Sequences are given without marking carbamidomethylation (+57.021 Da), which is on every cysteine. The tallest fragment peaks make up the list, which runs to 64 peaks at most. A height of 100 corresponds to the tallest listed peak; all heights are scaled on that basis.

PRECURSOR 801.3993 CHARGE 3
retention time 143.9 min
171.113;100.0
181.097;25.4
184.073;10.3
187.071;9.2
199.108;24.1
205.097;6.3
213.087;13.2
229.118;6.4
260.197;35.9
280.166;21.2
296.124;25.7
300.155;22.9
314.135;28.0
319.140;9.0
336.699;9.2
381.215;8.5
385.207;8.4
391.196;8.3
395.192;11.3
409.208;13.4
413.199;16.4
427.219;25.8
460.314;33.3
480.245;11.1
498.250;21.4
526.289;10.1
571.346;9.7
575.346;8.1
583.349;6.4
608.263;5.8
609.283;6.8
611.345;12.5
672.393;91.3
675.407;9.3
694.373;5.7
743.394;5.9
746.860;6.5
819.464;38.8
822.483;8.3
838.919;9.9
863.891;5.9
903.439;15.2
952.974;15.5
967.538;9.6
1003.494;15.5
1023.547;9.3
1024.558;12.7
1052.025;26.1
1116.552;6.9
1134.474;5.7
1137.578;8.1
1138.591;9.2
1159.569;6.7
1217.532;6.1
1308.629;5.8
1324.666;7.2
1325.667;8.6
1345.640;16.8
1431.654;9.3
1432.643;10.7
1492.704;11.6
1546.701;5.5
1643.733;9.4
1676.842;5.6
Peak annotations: {"y2 +LK": 260.20, "y4 +TV": 460.31, "y5 +D": 575.35, "y6 +P": 672.39, "y6^2": 336.70, "y7 +F": 819.46, "y9 +GF": 1023.55, "y12 +GE[Cation:Na]N": 1345.64, "y13 +F": 1492.70, "y13^2": 746.86, "y15 +AL": 1676.84, "y15^2": 838.92, "y16^2 +E": 903.44, "y17^2 +V": 952.97, "y18^2 +T": 1003.49, "y19^2 +P": 1052.03, "y20^2 +E": 1116.55, "b2 +GL": 171.11, "b3 +E": 300.16, "b5 +PT": 498.25, "b5-18": 480.25, "internal PT-18": 181.10, "internal PT": 199.11, "internal FG": 205.10, "internal PD": 213.09, "internal VE": 229.12, "internal PDT-18": 296.12, "internal PDT": 314.14, "internal NGF": 319.14, "internal EPTV": 427.22, "internal PDTVL": 526.29}
Plausible peptides: {"GLEPTVEALFGENGFFPDTVLK + a sodium ion in place of a proton (+21.982 Da) (site open)": "90%"}

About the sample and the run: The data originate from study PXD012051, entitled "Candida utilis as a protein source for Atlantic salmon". In terms of species, the sample is from Salmo salar. The sample was digested using trypsin. MS instrument: Q Exactive.